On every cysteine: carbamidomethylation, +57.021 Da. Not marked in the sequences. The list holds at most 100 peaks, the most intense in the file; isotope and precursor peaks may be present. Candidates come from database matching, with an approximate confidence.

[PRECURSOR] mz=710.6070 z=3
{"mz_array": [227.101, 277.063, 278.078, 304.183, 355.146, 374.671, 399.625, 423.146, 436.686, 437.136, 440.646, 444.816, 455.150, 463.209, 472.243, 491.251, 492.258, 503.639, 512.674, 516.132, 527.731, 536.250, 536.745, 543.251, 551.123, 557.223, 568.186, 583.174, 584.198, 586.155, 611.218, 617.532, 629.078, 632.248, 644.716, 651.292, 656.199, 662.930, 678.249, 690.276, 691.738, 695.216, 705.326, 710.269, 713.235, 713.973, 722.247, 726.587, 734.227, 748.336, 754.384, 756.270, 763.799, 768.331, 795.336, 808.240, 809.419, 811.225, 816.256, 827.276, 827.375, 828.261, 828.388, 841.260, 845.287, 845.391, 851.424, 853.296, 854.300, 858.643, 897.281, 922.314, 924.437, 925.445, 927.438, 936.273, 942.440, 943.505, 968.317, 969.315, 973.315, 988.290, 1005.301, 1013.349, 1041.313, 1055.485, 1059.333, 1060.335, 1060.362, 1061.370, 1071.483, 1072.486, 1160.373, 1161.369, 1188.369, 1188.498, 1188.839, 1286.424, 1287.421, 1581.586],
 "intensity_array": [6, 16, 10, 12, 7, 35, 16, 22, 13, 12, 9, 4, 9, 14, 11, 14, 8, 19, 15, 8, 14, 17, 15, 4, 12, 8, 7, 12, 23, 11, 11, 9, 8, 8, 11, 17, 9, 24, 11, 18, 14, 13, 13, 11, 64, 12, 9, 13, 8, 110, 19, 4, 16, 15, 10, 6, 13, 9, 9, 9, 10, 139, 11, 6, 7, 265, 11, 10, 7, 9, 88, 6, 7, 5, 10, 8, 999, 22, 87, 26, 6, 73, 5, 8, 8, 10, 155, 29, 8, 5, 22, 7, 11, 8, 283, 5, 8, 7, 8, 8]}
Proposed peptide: DHSDEEDCAEPPPCSTQR (very high)
Mods: only the fixed ones
Molecular formula: C82H124N26O37S2
Calculated mass: 2128.8062 Da
Error: -3.3 ppm
Matched intensity: 73%
Backbone bonds with an ion: 11 of 17
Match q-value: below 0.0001
Neutral mass: 2128.799 Da
Marked peaks: 227.101 (int(EP)), 374.671 (y(6)(2+)), 437.136 (b(4)-H2O), 455.150 (b(4)), 463.209 (y(8)-NH3(2+)), 491.251 (y(4)), 492.258 (y(4) isotope), 527.731 (y(9)-NH3(2+)), 536.250 (y(9)(2+)), 584.198 (b(5)), 651.292 (y(5)), 691.738 (b(12)(2+)), 695.216 (b(6)-H2O), 713.235 (b(6)), 748.336 (y(6)), 827.375 (y(7)-H2O), 828.261 (b(7)), 845.391 (y(7)), 924.437 (y(8)-H2O), 925.445 (y(8)-H2O isotope), 942.440 (y(8)), 988.290 (b(8)), 1041.313 (b(9)-H2O), 1059.333 (b(9)), 1060.335 (b(9) isotope), 1071.483 (y(9)), 1072.486 (y(9) isotope), 1160.373 (a(10)), 1161.369 (a(10) isotope), 1188.369 (b(10))

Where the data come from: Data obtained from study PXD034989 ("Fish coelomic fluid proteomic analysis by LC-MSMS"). The study characterises the proteome of rainbow trout coelomic fluid and looks for proteins that explain why salmonid eggs stay viable after ovulation. Coelomic fluid from three salmonid species was compared with ovarian fluid from non-salmonid fishes. Rainbow trout coelomic fluid was also fractionated by gel filtration and anion exchange, and the fractions that preserved egg viability were analysed. Enzymatic digestion was performed using trypsin. Spectra were acquired on timsTOF Pro.